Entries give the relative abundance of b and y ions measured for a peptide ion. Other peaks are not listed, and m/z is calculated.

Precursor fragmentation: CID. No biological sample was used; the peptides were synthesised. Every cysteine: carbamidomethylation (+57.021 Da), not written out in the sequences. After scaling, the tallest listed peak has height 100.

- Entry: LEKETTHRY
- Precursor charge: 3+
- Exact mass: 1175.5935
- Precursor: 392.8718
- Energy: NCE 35
#m/z | I | assignment
182.08 | 6 | y1
186.12 | 1 | b3++
238.12 | 13 | y3++
243.13 | 13 | b2
288.65 | 4 | y4++
301.16 | 3 | b5++
338.18 | 37 | y2
339.17 | 10 | y5++
351.69 | 1 | b6++
371.23 | 3 | b3
403.69 | 2 | y6++
420.22 | 3 | b7++
467.74 | 100 | y7++
475.24 | 18 | y3
498.27 | 9 | b8++
500.27 | 4 | b4
532.26 | 72 | y8++
576.29 | 5 | y4
601.32 | 1 | b5
677.34 | 3 | y5
702.37 | 2 | b6
806.38 | 5 | y6
839.43 | 1 | b7

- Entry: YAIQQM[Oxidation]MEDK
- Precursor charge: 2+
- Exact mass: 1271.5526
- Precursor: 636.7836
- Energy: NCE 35
#m/z | I | assignment
235.11 | 32 | b2
262.14 | 14 | y2
335.13 | 1 | y5++
348.19 | 16 | b3
391.18 | 21 | y3
399.16 | 1 | y6++
463.19 | 13 | y7++
476.25 | 19 | b4
519.73 | 100 | y8++
522.22 | 21 | y4
555.25 | 6 | y9++
604.31 | 31 | b5
669.26 | 30 | y5
751.34 | 9 | b6
797.32 | 63 | y6
882.38 | 10 | b7
925.38 | 80 | y7
1011.43 | 18 | b8
1038.46 | 41 | y8
1109.50 | 8 | y9
1126.45 | 12 | b9

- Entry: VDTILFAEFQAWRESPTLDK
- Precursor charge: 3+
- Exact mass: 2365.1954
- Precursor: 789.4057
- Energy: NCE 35
#m/z | I | assignment
238.64 | 1 | y4++
262.14 | 1 | y2
316.15 | 3 | b3
375.22 | 1 | y3
395.20 | 1 | y7++
429.23 | 5 | b4
473.25 | 5 | y8++
476.27 | 1 | y4
542.32 | 8 | b5
566.29 | 16 | y9++
573.32 | 4 | y5
601.81 | 11 | y10++
660.36 | 2 | y6
665.84 | 7 | y11++
689.39 | 8 | b6
739.38 | 12 | y12++
760.42 | 7 | b7
789.40 | 1 | y7
789.41 | 1 | b13++
803.90 | 24 | y13++
839.42 | 47 | y14++
853.93 | 1 | b14++
889.47 | 3 | b8
897.45 | 1 | b15++
912.95 | 100 | y15++
945.50 | 1 | y8
1026.03 | 15 | y17++
1036.54 | 2 | b9
1053.04 | 1 | b18++
1110.55 | 1 | b19++
1131.58 | 1 | y9
1164.59 | 3 | b10
1202.62 | 1 | y10
1235.63 | 4 | b11
1421.71 | 1 | b12
1477.74 | 1 | y12
1793.89 | 1 | b15
1937.98 | 1 | y16

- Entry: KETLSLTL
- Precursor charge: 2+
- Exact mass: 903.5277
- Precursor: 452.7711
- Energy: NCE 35
#m/z | I | assignment
132.10 | 10 | y1
233.15 | 72 | y2
258.14 | 4 | b2
280.16 | 1 | b5++
346.23 | 13 | y3
359.19 | 6 | b3
387.22 | 74 | b7++
433.27 | 29 | y4
472.28 | 37 | b4
546.35 | 7 | y5
559.31 | 17 | b5
647.40 | 7 | y6
672.39 | 100 | b6
773.44 | 98 | b7
776.44 | 1 | y7

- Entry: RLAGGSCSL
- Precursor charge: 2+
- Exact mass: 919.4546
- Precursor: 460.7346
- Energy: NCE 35
#m/z | I | assignment
132.10 | 4 | y1
219.13 | 56 | y2
228.14 | 1 | b5++
270.19 | 16 | b2
271.66 | 5 | b6++
341.23 | 59 | b3
351.67 | 9 | b7++
379.16 | 18 | y3
395.19 | 58 | b8++
398.25 | 9 | b4
455.27 | 11 | b5
466.20 | 1 | y4
523.22 | 6 | y5
542.30 | 25 | b6
580.24 | 22 | y6
651.28 | 13 | y7
702.34 | 100 | b7
764.36 | 1 | y8
789.37 | 77 | b8

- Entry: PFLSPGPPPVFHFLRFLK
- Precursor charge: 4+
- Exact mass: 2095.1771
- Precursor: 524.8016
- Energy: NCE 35
#m/z | I | assignment
188.46 | 1 | y4+++
204.14 | 1 | y3++
226.15 | 1 | y5+++
245.13 | 1 | b2
260.20 | 1 | y2
275.18 | 1 | y6+++
282.19 | 1 | y4++
358.21 | 2 | b3
369.89 | 1 | y8+++
407.27 | 1 | y3
412.26 | 2 | y6++
435.26 | 1 | y10+++
445.24 | 5 | b4
467.61 | 6 | y11+++
499.96 | 68 | y12+++
518.97 | 1 | y13+++
542.30 | 1 | b5
554.33 | 1 | y8++
563.37 | 1 | y4
563.98 | 1 | b15+++
580.33 | 1 | y15+++
599.32 | 37 | b6
603.86 | 1 | y9++
613.00 | 1 | b16+++
618.03 | 1 | y16+++
637.34 | 1 | b12++
652.39 | 28 | y10++
667.05 | 1 | y17+++
676.45 | 1 | y5
696.37 | 1 | b7
700.91 | 100 | y11++
710.87 | 1 | b13++
749.44 | 23 | y12++
767.42 | 1 | b14++
777.95 | 5 | y13++
793.42 | 1 | b8
823.52 | 1 | y6
826.48 | 1 | y14++
845.47 | 1 | b15++
890.48 | 1 | b9
926.54 | 1 | y16++
960.58 | 1 | y7
975.54 | 1 | b17++
989.55 | 1 | b10

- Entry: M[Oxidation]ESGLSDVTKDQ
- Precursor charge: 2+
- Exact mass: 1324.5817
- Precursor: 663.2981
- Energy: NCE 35
#m/z | I | assignment
262.10 | 3 | y2
277.09 | 13 | b2
353.17 | 1 | y6++
364.12 | 8 | b3
390.20 | 15 | y3
421.14 | 2 | b4
453.23 | 1 | y8++
491.25 | 29 | y4
525.26 | 1 | y10++
532.75 | 6 | b10++
534.22 | 18 | b5
589.78 | 5 | y11++
590.26 | 100 | b11++
590.31 | 100 | y5
621.25 | 9 | b6
705.34 | 11 | y6
736.28 | 10 | b7
792.37 | 33 | y7
835.35 | 29 | b8
905.46 | 3 | y8
936.40 | 21 | b9
962.48 | 16 | y9
1049.51 | 24 | y10
1064.49 | 22 | b10
1178.55 | 2 | y11
1179.52 | 15 | b11

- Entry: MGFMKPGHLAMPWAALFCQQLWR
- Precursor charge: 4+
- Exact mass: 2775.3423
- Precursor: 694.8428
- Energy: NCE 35
#m/z | I | assignment
296.14 | 1 | b8+++
301.67 | 1 | y4++
336.14 | 1 | b3
357.51 | 1 | b10+++
361.20 | 34 | y2
365.70 | 2 | y5++
375.18 | 1 | b7++
401.19 | 1 | b11+++
433.55 | 1 | b12+++
445.72 | 10 | y6++
467.18 | 1 | b4
474.28 | 19 | y3
495.57 | 1 | b13+++
500.25 | 2 | b9++
519.25 | 24 | b14+++
519.25 | 24 | y7++
535.77 | 2 | b10++
542.93 | 21 | b15+++
575.79 | 9 | y8++
595.27 | 2 | b5
601.29 | 4 | b11++
602.34 | 15 | y4
611.31 | 6 | y9++
646.83 | 3 | y10++
649.81 | 3 | b12++
682.99 | 14 | b18+++
695.68 | 1 | y17+++
728.03 | 2 | y18+++
730.40 | 42 | y5
739.87 | 1 | y11++
742.85 | 6 | b13++
749.35 | 1 | b7
768.36 | 32 | b20+++
778.37 | 26 | b14++
788.40 | 2 | y12++
806.06 | 57 | b21+++
813.89 | 96 | b15++
814.41 | 96 | y20+++
853.92 | 1 | y13++
863.43 | 7 | y21+++
868.08 | 36 | b22+++
870.43 | 100 | b16++
882.44 | 2 | y22+++
886.41 | 1 | b8
889.44 | 2 | y14++
890.43 | 45 | y6
943.97 | 34 | b17++
945.98 | 4 | y15++
999.49 | 1 | b9
1014.51 | 1 | y16++
1023.98 | 10 | b18++
1037.50 | 19 | y7
1043.02 | 1 | y17++
1070.53 | 1 | b10
1088.01 | 4 | b19++
1091.55 | 1 | y18++
1150.58 | 2 | y8
1152.04 | 4 | b20++
1201.57 | 1 | b11
1208.58 | 8 | b21++
1221.62 | 1 | y9
1292.66 | 1 | y10
1555.74 | 1 | b14

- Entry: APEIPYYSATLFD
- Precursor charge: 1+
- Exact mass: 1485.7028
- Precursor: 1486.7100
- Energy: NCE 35
#m/z | I | assignment
495.24 | 3 | y4
508.28 | 1 | b5
653.31 | 6 | y6
671.34 | 7 | b6
816.38 | 6 | y7
834.40 | 22 | b7
921.44 | 11 | b8
979.44 | 5 | y8
992.47 | 11 | b9
1076.49 | 53 | y9
1093.52 | 30 | b10
1189.58 | 15 | y10
1206.60 | 57 | b11
1318.62 | 7 | y11
1353.67 | 100 | b12
1415.67 | 6 | y12

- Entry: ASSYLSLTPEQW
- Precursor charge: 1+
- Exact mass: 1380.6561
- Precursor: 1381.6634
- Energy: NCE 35
#m/z | I | assignment
462.20 | 1 | y3
522.26 | 2 | b5
559.25 | 100 | y4
609.29 | 1 | b6
660.30 | 69 | y5
722.37 | 3 | b7
773.38 | 9 | y6
823.42 | 30 | b8
860.41 | 19 | y7
920.47 | 2 | b9
973.50 | 11 | y8
1049.52 | 6 | b10
1136.56 | 6 | y9
1177.57 | 29 | b11
1223.59 | 6 | y10
1310.63 | 1 | y11

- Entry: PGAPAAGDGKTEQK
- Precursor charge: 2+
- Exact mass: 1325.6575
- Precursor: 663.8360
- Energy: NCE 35
#m/z | I | assignment
226.12 | 13 | b3
275.17 | 5 | y2
323.17 | 4 | b4
394.21 | 6 | b5
404.21 | 1 | y3
411.71 | 1 | b10++
462.23 | 1 | b11++
465.25 | 12 | b6
467.24 | 3 | y9++
502.75 | 1 | y10++
505.26 | 8 | y4
522.27 | 4 | b7
526.75 | 1 | b12++
551.28 | 100 | y11++
586.80 | 30 | y12++
590.78 | 9 | b13++
615.31 | 14 | y13++
633.36 | 2 | y5
637.29 | 29 | b8
690.38 | 36 | y6
694.32 | 1 | b9
805.41 | 7 | y7
822.41 | 8 | b10
862.43 | 29 | y8
933.46 | 14 | y9
1004.50 | 8 | y10
1052.50 | 14 | b12
1101.55 | 37 | y11
1172.59 | 1 | y12
1180.56 | 4 | b13
1229.61 | 2 | y13

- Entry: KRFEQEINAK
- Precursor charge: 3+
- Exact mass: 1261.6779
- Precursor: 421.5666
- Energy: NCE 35
#m/z | I | assignment
143.11 | 1 | b2++
147.11 | 3 | y1
166.60 | 1 | y3++
218.15 | 11 | y2
223.14 | 1 | y4++
281.16 | 2 | b4++
285.20 | 1 | b2
287.66 | 1 | y5++
332.19 | 4 | y3
345.19 | 1 | b5++
351.69 | 2 | y6++
416.21 | 100 | y7++
432.27 | 1 | b3
445.28 | 8 | y4
466.25 | 3 | b7++
489.75 | 2 | y8++
523.27 | 1 | b8++
558.79 | 4 | b9++
561.31 | 2 | b4
567.80 | 8 | y9++
574.32 | 7 | y5
689.37 | 1 | b5
702.38 | 2 | y6
818.42 | 1 | b6
831.42 | 1 | y7
931.50 | 1 | b7
978.49 | 1 | y8

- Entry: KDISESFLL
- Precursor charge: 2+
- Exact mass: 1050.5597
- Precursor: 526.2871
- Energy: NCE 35
#m/z | I | assignment
244.13 | 1 | b2
245.19 | 17 | y2
330.66 | 1 | b6++
357.21 | 10 | b3
392.25 | 4 | y3
404.20 | 5 | b7++
444.25 | 4 | b4
460.74 | 69 | b8++
479.29 | 13 | y4
573.29 | 21 | b5
608.33 | 3 | y5
660.32 | 7 | b6
695.36 | 8 | y6
807.39 | 55 | b7
808.45 | 18 | y7
920.47 | 100 | b8
923.47 | 1 | y8

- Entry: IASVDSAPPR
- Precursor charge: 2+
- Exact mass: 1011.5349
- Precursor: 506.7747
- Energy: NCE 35
#m/z | I | assignment
175.12 | 2 | y1
185.13 | 15 | b2
264.15 | 1 | y5++
272.16 | 10 | b3
272.17 | 10 | y2
321.66 | 1 | y6++
369.22 | 100 | y3
371.20 | 8 | y7++
371.23 | 8 | b4
414.71 | 10 | y8++
440.26 | 19 | y4
450.23 | 3 | y9++
486.26 | 15 | b5
527.29 | 26 | y5
573.29 | 4 | b6
642.32 | 65 | y6
644.33 | 30 | b7
741.38 | 13 | b8
741.39 | 13 | y7
828.42 | 55 | y8
838.43 | 1 | b9
899.46 | 6 | y9